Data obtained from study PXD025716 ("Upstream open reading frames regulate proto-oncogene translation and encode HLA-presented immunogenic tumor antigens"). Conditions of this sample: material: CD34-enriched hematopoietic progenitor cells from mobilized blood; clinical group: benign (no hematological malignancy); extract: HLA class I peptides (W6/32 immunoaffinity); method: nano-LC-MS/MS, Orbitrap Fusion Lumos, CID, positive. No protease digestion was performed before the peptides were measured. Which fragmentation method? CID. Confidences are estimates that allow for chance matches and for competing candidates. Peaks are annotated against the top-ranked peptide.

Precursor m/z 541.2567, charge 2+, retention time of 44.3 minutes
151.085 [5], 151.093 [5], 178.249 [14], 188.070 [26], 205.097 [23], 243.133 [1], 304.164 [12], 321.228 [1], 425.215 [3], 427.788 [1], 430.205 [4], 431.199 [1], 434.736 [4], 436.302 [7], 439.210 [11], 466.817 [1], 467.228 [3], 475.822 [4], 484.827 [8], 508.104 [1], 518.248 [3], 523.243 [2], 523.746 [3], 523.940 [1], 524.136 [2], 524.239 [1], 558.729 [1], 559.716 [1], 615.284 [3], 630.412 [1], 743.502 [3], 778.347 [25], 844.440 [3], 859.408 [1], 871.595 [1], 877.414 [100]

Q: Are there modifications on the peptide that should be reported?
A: No, nothing to report.

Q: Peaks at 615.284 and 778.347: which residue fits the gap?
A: A difference of 163.063 is observed; it matches tyrosine (Y), residue mass 163.063.

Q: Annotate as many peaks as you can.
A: y1 = 205.10, y2 = 304.16, y3 = 467.23, b4 = 430.21, b6 = 615.28, b7 = 778.35, b8 = 877.41, b8^2+ = 439.21, b8-H2O = 859.41

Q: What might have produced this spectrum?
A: GTDRNAYVW
Probability correct: 99%